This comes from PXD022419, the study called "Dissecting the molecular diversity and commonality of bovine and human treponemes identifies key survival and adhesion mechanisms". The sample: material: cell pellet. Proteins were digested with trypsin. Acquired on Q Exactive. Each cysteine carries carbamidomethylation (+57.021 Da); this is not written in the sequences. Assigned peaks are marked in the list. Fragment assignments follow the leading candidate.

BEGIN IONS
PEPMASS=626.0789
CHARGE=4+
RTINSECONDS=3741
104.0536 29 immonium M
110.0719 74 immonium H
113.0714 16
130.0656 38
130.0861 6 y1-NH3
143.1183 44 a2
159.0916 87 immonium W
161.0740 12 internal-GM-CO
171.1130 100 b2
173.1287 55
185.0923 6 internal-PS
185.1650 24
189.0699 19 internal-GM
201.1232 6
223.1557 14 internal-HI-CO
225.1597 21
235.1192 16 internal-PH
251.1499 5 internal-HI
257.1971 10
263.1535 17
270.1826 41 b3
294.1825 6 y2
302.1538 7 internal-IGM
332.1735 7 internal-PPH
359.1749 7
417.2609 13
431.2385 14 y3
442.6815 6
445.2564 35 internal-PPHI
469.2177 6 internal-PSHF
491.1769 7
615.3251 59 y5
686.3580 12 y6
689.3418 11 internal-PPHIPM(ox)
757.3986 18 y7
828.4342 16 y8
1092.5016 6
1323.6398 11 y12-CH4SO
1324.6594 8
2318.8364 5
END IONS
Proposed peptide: VAVIGMVPPHIPM(ox)WEAAAPSHFK
How sure: 0.70
Alternatives: VAVIGM(ox)VPPHIPMWEAAAPSHFK (0.20)
The fragments leave the site open.
From protein: 2',3'-cyclic-nucleotide 2'-phosphodiesterase/3'-nucleotidase (HMPREF9195_00555, A0AA87TFS9)
Residues: 204-226